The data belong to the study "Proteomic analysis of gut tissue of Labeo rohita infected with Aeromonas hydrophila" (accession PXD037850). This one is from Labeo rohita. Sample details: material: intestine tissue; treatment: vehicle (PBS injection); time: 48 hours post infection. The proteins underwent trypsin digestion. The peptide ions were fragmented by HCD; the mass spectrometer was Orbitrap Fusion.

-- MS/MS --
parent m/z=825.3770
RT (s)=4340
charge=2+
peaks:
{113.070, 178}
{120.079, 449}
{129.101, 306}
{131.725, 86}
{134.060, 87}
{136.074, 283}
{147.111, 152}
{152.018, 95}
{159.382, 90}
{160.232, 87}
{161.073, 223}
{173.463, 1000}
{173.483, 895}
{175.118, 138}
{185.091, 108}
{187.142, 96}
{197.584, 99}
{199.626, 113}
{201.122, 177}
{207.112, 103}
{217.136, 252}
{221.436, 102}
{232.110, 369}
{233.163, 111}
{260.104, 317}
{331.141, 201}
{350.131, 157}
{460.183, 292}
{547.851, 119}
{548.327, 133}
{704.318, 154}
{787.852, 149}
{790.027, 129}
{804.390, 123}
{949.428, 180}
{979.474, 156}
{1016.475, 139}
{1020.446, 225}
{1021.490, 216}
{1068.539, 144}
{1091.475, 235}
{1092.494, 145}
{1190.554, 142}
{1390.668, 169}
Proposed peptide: [Carbamidomethyl]-MAAEVAADSLGDEWK
ID confidence: leaning
Other contenders: none in contention
Neutral mass: 1648.739 Da
Explained peaks:
a_2 232.11
b_2 260.10
y_1-H2O 129.10
b_4 460.18
y_10 1091.48
y_9 1020.45
a_1 161.07
b_3 331.14
y_8 949.43
y_13 1390.67
y_1 147.11
y_11 1190.55
b_10 1016.48